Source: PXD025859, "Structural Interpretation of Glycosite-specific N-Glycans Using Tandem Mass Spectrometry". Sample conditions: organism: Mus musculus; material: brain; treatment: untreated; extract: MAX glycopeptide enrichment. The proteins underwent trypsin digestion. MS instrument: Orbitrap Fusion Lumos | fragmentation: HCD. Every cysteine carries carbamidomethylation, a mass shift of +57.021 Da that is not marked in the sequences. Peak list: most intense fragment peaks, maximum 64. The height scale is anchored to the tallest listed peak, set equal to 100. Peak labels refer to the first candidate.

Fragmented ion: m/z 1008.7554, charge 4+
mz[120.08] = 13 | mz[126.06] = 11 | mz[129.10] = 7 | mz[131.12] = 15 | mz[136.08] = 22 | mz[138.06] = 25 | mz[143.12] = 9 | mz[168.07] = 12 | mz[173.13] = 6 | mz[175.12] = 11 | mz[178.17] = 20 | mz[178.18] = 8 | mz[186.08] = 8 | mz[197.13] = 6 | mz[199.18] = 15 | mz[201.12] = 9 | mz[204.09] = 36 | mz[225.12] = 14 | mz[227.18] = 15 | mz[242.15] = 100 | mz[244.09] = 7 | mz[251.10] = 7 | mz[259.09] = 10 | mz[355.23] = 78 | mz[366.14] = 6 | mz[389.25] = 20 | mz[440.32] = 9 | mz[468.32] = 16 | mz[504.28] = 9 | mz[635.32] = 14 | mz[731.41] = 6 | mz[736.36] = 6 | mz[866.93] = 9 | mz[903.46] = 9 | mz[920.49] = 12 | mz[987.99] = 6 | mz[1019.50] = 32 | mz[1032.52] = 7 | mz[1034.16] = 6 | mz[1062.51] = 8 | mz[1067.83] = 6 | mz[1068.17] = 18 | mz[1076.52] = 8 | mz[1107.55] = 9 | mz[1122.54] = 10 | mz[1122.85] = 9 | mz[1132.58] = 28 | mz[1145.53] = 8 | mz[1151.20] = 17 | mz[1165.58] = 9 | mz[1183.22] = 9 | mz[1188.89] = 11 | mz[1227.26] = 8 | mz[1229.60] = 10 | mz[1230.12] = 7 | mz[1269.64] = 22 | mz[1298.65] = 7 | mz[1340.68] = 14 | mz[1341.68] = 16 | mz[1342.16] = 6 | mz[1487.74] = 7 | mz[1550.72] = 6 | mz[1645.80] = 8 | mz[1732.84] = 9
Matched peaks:
175.12: y1
389.25: y3
504.28: y4
731.41: y6
1019.50: y8
1132.58: y9
1269.64: y10
635.32: y10++
1340.68: y11
1487.74: y12
1645.80: y14
1732.84: y15
866.93: y15++
987.99: y17++
1165.58: y20++
1550.72: y27++
1034.16: y27+++
1067.83: y28+++
1151.20: y30+++
1188.89: y31+++
242.15: b2
355.23: b3
468.32: b4
225.12: b2-NH3
440.32: a4
173.13: int. IS-CO
199.18: int. LI-CO
201.12: int. IS
227.18: int. LI
251.10: int. SY
120.08: imm(F)
136.08: imm(Y)
1068.17: y28+++ M+1
1341.68: y11 M+1
Shortlist:
  LQLIISYTGSNCSHQVQQELSGTFAHLCQQVDITR - 0.99
Chemical formula: C172H275N51O57S2
Calculated monoisotopic mass: 4030.9629 Da
Precursor error: +7.3 ppm
Intensity explained: 65%
Cleavages seen: 19 of 34
Organism: Mus musculus
Residues whose order the peaks leave open: L1-Q2, S6-Y7, G9-Q15, V16-Q18, E19-L20, G22-T23, C28-Q29, Q30-V31, I33-T34